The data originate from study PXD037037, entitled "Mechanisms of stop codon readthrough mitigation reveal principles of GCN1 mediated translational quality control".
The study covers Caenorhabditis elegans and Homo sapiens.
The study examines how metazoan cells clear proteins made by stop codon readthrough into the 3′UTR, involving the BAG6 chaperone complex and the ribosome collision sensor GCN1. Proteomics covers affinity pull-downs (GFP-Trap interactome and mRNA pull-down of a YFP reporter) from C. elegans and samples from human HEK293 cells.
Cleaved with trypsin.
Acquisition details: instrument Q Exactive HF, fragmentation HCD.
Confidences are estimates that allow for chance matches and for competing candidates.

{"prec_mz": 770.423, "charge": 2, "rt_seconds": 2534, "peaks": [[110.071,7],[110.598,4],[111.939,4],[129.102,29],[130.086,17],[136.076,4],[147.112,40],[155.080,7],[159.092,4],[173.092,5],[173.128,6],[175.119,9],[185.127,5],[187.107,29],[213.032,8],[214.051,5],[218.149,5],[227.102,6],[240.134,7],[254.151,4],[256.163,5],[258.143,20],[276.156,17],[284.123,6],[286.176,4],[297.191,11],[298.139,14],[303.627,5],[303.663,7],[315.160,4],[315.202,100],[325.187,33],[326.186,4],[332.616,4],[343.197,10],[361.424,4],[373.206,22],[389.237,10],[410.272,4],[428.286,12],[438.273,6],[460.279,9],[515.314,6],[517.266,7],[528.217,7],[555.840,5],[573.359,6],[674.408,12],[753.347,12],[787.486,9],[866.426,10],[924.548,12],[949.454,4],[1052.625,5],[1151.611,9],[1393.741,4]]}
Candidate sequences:
1. ATEK[Carboxymethyl]QHITLALEK (confidence 0.75)
Annotation:
147.11: y1
276.16: y2
389.24: y3
460.28: y4
573.36: y5
674.41: y6
787.49: y7
924.55: y8
1052.63: y9
173.09: b2
753.35: b6
866.43: b7
1151.61: b10
1393.74: b12
129.10: y1-H2O
130.09: y1-NH3
258.14: y2-H2O
155.08: b2-H2O
284.12: b3-H2O
286.18: int(TLA)
110.07: imm H